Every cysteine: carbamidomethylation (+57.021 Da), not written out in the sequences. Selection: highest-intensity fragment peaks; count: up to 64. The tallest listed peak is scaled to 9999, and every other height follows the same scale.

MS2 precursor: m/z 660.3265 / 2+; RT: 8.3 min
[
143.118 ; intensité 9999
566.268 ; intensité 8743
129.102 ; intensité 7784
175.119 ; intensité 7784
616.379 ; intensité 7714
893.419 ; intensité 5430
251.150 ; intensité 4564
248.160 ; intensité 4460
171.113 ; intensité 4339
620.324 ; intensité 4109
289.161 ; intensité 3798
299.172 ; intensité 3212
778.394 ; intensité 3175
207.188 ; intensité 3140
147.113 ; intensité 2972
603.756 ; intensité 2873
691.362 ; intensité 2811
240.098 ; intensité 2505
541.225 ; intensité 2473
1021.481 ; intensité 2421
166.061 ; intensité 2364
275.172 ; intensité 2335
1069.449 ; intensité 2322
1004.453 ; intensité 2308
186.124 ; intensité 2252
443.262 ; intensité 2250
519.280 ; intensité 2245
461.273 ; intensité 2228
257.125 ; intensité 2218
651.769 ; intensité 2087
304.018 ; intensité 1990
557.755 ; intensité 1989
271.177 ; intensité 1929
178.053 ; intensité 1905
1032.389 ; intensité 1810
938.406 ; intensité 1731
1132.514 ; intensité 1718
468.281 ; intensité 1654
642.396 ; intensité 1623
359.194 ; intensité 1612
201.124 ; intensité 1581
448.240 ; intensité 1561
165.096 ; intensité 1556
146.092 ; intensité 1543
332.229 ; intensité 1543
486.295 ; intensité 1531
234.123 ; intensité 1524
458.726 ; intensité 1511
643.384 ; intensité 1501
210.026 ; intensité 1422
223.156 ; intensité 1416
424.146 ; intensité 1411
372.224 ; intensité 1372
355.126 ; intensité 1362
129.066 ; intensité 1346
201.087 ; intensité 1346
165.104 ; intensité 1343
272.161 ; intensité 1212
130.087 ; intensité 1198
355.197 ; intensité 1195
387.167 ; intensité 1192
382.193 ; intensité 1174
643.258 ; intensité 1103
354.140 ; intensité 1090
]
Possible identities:
#1 AVQQDSATAAETK	99%
Calculated mass: 1318.6365 Da; Precursor error: +1.5 ppm; Intensity explained: 43%; Bond coverage: 10 of 12; Protein: NACHT, LRR and PYD domains-containing protein 5 (NLRP5, P59047); Taxon: Homo sapiens; Precursor neutral mass: 1318.638 Da; Cleavage: one end was not made by the enzyme; Residues whose order the peaks leave open: A1-V2, A10-E11
Peaks accounted for:
  129.102 y1-18
  130.087 y1-17
  143.118 a2
  147.113 y1
  171.113 b2
  248.160 y2
  271.177 a3
  299.172 b3
  359.194 y3-18
  448.240 y4
  519.280 y5
  566.268 y11-18^2+
  620.324 y6
  691.362 y7
  778.394 y8
  893.419 y9
  1004.453 y10-17
  1021.481 y10
  1132.514 y11-17

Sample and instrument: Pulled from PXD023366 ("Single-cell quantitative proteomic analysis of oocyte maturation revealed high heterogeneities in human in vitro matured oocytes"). Taxonomy: Homo sapiens. Peptides were produced with trypsin as the protease. The measurements used Q Exactive HF as the mass spectrometer and HCD for fragmentation.